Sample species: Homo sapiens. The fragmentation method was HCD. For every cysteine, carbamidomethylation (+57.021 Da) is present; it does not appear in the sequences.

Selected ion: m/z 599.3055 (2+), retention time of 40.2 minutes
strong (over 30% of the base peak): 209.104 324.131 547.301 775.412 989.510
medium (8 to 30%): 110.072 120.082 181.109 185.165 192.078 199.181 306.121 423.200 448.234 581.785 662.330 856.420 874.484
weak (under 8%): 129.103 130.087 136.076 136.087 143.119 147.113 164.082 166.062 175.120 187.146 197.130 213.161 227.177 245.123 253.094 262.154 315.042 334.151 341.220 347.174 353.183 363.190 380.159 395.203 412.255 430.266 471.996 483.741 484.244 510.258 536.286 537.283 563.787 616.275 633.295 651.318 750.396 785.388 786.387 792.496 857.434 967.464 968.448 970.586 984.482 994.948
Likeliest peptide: AHDVLDVWSR - almost certain
Chemical formula: C53H80N16O16
Monoisotopic mass: 1196.5938 Da
Mass error: +2.2 ppm
Bonds covered: 9 of 9
Protein match: Acyl-coenzyme A synthetase ACSM5, mitochondrial (ACSM5, Q6NUN0)
Taxon: Homo sapiens
Measured neutral mass: 1196.596 Da
Order not fixed by the main ion series: none
Identified fragments:
175.120  y1+
262.154  y2+
448.234  y3+
547.301  y4+
662.330  y5+
775.412  y6+
874.484  y7+
989.510  y8+
563.787  y9++
209.104  b2+
324.131  b3+
423.200  b4+
536.286  b5+
651.318  b6+
245.123  y2-NH3+
306.121  b3-H2O+
633.295  b6-H2O+
181.109  a2+
395.203  a4+
185.165  VL-CO internal
213.161  VL internal
253.094  HD internal
110.072  Imm-H